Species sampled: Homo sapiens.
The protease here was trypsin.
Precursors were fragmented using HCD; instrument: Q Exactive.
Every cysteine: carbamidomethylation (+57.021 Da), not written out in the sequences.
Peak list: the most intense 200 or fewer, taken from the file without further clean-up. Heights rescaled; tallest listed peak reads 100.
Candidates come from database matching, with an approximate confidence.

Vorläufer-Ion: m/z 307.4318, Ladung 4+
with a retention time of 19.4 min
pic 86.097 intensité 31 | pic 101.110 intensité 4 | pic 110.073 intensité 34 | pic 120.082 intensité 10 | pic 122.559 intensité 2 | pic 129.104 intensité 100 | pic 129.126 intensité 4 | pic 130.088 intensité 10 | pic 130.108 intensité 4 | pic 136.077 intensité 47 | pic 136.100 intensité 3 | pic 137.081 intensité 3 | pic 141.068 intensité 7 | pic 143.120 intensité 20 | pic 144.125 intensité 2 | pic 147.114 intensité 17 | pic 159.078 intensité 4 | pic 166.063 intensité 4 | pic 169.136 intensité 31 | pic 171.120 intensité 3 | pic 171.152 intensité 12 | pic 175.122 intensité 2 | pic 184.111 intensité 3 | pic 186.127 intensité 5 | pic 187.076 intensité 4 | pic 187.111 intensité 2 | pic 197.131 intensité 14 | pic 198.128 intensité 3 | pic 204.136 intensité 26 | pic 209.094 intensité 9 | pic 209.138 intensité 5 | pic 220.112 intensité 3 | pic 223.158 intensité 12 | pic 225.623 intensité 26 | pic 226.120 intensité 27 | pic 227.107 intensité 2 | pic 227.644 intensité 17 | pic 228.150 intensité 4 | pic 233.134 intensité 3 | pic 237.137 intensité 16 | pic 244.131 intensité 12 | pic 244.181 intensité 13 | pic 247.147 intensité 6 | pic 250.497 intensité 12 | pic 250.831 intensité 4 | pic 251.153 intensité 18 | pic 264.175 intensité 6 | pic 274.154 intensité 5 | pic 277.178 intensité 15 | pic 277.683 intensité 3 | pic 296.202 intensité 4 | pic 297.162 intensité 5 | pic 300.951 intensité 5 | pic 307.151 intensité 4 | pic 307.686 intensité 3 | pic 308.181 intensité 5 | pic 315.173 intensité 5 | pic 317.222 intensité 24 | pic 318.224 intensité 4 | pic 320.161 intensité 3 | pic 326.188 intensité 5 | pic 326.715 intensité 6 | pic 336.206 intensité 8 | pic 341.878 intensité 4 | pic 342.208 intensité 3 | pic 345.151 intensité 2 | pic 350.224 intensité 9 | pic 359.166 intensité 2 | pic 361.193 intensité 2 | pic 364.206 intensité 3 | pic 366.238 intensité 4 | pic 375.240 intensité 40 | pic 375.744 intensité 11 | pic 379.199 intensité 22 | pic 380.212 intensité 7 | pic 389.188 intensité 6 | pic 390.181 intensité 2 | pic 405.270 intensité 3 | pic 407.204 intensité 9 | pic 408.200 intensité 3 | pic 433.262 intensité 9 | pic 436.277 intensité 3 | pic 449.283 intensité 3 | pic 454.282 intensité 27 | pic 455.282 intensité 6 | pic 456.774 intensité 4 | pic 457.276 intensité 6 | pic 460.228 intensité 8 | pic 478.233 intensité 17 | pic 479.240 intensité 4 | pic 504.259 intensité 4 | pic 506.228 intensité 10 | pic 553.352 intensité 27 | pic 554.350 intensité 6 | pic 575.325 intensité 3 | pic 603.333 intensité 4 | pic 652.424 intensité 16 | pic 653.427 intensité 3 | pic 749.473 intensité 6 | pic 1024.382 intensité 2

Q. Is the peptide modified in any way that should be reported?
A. No, none.

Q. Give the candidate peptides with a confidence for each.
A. ADKYPVVHIGK
P(correct): 99%
Other candidates: n/a

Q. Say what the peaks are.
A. y1-H2O at 129.104, imm Y at 136.077, y7 2+ at 375.240, imm H at 110.073, int PV-CO at 169.136, imm L/I at 86.097, y4 at 454.282, y5 at 553.352, y2 at 204.136, y3 at 317.222, int HI at 251.153, b4 at 478.233, y4 2+ at 227.644, y1 at 147.114, int VH at 237.137, y6 at 652.424, y5 2+ at 277.178, int PV at 197.131, y7 3+ at 250.497, int HI-CO at 223.158, int DK at 244.131, y7 2+ isotope at 375.744, y1-NH3 at 130.088, int VHI at 350.224, int PVVH at 433.262, int VVH at 336.206, b4-H2O at 460.228, y4 isotope at 455.282, y7 at 749.473, y6 2+ at 326.715, y2-H2O at 186.127, b3 at 315.173, b3-H2O at 297.162, y1-H2O isotope at 130.108, b4 isotope at 479.240, y8 2+ at 456.774, y7 3+ isotope at 250.831, int PVV at 296.202, b2 at 187.076, a2 at 159.078, y3 isotope at 318.224, y6 isotope at 653.427, imm Y isotope at 137.081, y5 2+ isotope at 277.683, y2-NH3 at 187.111

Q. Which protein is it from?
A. Procollagen-lysine,2-oxoglutarate 5-dioxygenase 2 (PLOD2, O00469), residues 151 to 161.

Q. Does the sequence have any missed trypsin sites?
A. 1 found, after K3.

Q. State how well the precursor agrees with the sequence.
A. With a calculated m/z of 307.4278, the error comes to +13.2 ppm.